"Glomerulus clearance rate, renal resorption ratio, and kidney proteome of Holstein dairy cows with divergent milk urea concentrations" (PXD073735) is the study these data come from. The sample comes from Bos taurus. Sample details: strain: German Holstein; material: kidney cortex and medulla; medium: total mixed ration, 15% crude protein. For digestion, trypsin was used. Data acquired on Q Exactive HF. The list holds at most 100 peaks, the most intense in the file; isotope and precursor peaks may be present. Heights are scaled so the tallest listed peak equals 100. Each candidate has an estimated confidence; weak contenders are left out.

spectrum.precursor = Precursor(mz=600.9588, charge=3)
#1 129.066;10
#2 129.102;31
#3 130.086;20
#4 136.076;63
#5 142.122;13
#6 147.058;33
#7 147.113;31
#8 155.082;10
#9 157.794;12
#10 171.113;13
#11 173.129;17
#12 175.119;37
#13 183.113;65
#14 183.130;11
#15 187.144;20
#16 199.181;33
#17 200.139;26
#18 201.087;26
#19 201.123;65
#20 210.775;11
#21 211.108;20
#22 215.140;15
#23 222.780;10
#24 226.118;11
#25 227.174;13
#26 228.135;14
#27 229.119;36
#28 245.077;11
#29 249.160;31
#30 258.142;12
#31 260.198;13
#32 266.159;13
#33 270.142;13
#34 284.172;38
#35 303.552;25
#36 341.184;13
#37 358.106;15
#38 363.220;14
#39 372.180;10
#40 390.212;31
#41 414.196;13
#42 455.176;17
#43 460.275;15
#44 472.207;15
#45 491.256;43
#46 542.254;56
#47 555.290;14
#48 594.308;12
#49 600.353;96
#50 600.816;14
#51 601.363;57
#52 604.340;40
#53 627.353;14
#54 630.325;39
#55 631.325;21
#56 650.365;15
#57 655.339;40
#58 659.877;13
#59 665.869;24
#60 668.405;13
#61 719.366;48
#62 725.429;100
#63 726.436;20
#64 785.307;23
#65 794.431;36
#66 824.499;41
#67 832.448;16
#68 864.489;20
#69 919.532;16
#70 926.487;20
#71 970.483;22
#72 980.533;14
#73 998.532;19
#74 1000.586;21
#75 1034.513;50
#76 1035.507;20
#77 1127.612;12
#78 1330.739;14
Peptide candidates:
1. QVEDMAEC(+71.04)VGSALLHK (very strong)
Chemical formula: C75H125N21O26S2; Calculated mass: 1799.8546 Da; Mass error: -0.0 ppm; Matched intensity: 26%; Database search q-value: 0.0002; Source protein: Long-chain-fatty-acid--CoA ligase (ACSL1, A0AAA9TPD6); Protein's organism: Bos taurus; Observed mass: 1799.855 Da; Residues whose order the peaks leave open: Q1-V2, E3-D4, M5-E7, S11-L14
Fragment assignments: 129.102 = y1-18, 130.086 = y1-17, 147.113 = y1, 200.139 = a2, 211.108 = b2-17, 228.135 = b2, 266.159 = y2-18, 284.172 = y2, 363.220 = y7(2+), 455.176 = b4-17, 472.207 = b4, 491.256 = y9-17(2+), 555.290 = y10-18(2+), 668.405 = y6, 725.429 = y7, 726.436 = y7+i, 785.307 = b7-18, 824.499 = y8, 980.533 = y9-18, 998.532 = y9